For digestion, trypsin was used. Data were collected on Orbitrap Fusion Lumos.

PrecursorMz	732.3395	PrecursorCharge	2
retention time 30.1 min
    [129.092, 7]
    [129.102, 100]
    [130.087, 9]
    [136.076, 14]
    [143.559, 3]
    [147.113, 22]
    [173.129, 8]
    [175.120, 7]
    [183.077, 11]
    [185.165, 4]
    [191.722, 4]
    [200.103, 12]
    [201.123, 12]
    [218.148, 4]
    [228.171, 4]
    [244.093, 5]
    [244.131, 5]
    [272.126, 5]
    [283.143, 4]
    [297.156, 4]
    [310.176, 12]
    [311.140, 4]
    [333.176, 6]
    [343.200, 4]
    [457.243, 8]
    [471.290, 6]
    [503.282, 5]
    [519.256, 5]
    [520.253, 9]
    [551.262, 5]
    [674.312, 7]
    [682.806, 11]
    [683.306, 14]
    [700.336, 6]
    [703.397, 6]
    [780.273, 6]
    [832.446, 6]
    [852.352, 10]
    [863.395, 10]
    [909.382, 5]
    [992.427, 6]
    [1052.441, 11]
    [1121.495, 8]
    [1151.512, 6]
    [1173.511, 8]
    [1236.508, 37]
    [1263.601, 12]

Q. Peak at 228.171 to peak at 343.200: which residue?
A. The gap comes to 115.029. The residue that fits is aspartate (D), residue mass 115.027.

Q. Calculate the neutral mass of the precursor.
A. (m/z − 1.00728) × 2 = 1462.664 Da.

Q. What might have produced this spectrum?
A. VKDEEYNEFYK
P(correct): 0.99
Alternatives: -

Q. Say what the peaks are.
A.
* 147.113 = y_1 +K
* 310.176 = y_2 +Y
* 457.243 = y_3 +F
* 700.336 = y_5 +NE
* 863.395 = y_6 +Y
* 992.427 = y_7 +E
* 1121.495 = y_8 +E
* 1236.508 = y_9 +D
* 682.806 = y_10^2 +K
* 228.171 = b_2 +VK
* 343.200 = b_3 +D
* 129.102 = y_1-H2O
* 130.087 = y_1-NH3
* 683.306 = y_5-NH3
* 136.076 = imm Y

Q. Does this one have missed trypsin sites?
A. 1: after K2.

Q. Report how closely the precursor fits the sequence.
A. We calculate m/z 732.3381, so the error is +1.9 ppm.